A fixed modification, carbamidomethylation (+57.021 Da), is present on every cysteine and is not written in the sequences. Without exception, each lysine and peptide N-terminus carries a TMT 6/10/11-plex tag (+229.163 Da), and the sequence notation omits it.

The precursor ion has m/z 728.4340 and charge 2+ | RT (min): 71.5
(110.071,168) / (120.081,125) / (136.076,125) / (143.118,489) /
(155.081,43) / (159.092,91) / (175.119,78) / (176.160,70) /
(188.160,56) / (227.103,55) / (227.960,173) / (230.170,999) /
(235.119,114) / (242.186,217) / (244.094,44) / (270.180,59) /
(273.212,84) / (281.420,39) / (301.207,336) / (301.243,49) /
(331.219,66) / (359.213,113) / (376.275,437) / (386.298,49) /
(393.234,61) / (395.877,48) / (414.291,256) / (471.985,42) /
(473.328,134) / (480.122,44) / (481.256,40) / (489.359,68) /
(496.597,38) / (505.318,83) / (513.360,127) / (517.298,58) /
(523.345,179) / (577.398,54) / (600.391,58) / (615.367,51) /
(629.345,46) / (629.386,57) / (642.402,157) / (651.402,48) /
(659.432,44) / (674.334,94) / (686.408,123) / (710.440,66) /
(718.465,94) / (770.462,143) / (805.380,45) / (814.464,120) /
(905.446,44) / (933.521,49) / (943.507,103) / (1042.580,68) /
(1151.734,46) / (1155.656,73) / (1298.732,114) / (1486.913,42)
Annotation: 230.170 is cleaved tag | 376.275 is y1 | 301.207 is b1 | 414.291 is b2 | 523.345 is y2 | 642.402 is b4 | 770.462 is b5 | 513.360 is b3 | 136.076 is immonium Y | 120.081 is immonium F | 686.408 is y3 | 814.464 is y4 | 943.507 is y5 | 273.212 is a1 | 1155.656 is y7 | 1042.580 is y6 | 386.298 is a2 | 933.521 is b6
Suggested sequence: AIVEQYFK
Match probability: 99%
Mods: only the fixed ones
Theoretical neutral mass: 1454.8539 Da
Backbone bonds with an ion: 7 of 7
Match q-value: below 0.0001
Protein match: Patched-related, isoform A (Ptr, Q86P36)
Position in protein: 70-77
Order not fixed by the main ion series: none

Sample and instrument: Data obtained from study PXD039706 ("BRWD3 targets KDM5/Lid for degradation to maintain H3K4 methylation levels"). The analysed material came from Drosophila melanogaster. Sample details: material: embryos; time: 18-24 h after egg laying; extract: anti-HA immunoprecipitation; mixed conditions: BRWD3-HA IP and Oregon-R control IP, 3 replicates each. The enzyme used for digestion was trypsin. MS instrument: Orbitrap Fusion | fragmentation: HCD.